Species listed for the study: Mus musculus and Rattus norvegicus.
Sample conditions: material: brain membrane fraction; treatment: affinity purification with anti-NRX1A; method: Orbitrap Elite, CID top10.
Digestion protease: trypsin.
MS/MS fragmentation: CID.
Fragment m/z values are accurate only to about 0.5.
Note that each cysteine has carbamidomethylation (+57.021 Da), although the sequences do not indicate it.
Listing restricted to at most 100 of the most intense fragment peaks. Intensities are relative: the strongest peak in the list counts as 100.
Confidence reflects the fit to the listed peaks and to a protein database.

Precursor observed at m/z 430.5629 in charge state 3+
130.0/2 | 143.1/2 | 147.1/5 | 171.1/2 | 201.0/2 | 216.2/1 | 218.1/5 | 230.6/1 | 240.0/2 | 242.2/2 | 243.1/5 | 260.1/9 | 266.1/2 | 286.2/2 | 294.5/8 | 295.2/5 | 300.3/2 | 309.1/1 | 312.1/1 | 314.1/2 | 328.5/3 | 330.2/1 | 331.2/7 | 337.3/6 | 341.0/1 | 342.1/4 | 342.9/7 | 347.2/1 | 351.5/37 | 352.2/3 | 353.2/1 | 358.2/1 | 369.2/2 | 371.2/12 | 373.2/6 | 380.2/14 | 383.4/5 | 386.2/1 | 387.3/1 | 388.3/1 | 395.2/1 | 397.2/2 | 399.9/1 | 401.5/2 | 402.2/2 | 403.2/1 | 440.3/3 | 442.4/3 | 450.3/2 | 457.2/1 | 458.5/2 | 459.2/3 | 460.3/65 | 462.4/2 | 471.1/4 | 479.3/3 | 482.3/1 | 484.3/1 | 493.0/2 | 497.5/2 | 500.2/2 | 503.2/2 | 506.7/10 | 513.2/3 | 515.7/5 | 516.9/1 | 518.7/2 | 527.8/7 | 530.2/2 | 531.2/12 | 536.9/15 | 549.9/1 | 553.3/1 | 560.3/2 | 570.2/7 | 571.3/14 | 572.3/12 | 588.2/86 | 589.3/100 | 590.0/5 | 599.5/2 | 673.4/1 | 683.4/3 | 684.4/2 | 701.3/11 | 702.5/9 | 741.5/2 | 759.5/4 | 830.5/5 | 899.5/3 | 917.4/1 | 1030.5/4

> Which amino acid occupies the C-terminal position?
The residue is lysine (K).

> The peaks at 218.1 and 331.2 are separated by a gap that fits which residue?
The distance between the peaks is 113.1, which fits the residue mass of leucine or isoleucine (L/I), 113.1.

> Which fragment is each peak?
147.1: y1 +K; 260.1: y2 +L; 373.2: y3 +L; 460.3: y4 +S; 589.3: y5 +E; 759.5: y7 +GL; 380.2: y7++; 830.5: y8 +A; 536.9: y10++ +LE; 218.1: b2 +GC; 331.2: b3 +L; 531.2: b5 +EA; 588.2: b6 +G; 294.5: b6++; 701.3: b7 +L; 459.2: b9++ +ES; 1030.5: b10 +L; 515.7: b10++; 130.0: y1-NH3; 242.2: y2-H2O; 571.3: y5-H2O; 371.2: y7-H2O++; 527.8: y10-H2O++; 513.2: b5-H2O; 570.2: b6-H2O; 683.4: b7-H2O; 342.1: b7-H2O++; 450.3: b9-H2O++; 506.7: b10-H2O++; 503.2: a5; 351.5: b7++ or y6++

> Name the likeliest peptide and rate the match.
GCLEAGLESLLK, probability 99%